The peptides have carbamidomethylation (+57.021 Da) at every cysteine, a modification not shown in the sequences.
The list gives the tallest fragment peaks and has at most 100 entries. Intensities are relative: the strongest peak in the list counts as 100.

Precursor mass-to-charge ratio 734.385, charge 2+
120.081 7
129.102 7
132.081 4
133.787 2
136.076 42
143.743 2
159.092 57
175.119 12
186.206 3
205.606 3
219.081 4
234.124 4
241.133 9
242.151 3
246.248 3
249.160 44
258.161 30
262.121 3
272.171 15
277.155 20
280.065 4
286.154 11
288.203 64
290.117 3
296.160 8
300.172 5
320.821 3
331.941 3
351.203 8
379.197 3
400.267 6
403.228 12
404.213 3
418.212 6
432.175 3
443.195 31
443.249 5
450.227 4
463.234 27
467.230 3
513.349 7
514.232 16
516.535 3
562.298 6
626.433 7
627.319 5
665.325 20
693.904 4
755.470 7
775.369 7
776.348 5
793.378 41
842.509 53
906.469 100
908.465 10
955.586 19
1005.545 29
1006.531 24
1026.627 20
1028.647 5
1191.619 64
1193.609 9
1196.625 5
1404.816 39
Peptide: YIWVLQFDDIR 99%
Mods: none; Monoisotopic mass: 1466.7558 Da; Explained intensity: 61%; Protein's organism: Candida albicans; Residues whose order the peaks leave open: Y1-I2, F7-D8
What each peak is:
* 120.08 = immonium F
* 136.08 = immonium Y
* 159.09 = immonium W
* 175.12 = y1
* 242.15 = internal-LQ
* 249.16 = a2
* 258.16 = internal-WV-CO
* 277.16 = b2
* 286.15 = internal-WV
* 288.20 = y2
* 300.17 = internal-IW
* 403.23 = y3
* 463.23 = b3
* 562.30 = b4
* 665.33 = y5
* 775.37 = y6-H2O
* 793.38 = y6
* 906.47 = y7
* 1005.55 = y8
* 1191.62 = y9

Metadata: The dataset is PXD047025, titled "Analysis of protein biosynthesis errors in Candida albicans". In terms of species, the sample is from Candida albicans. Recorded for this sample: strain: T0; genotype: wild type; material: cells; medium: YPD; time: exponential phase (OD 1.0-1.5). Digestion protease: trypsin. The experiment used Q Exactive as its mass spectrometer.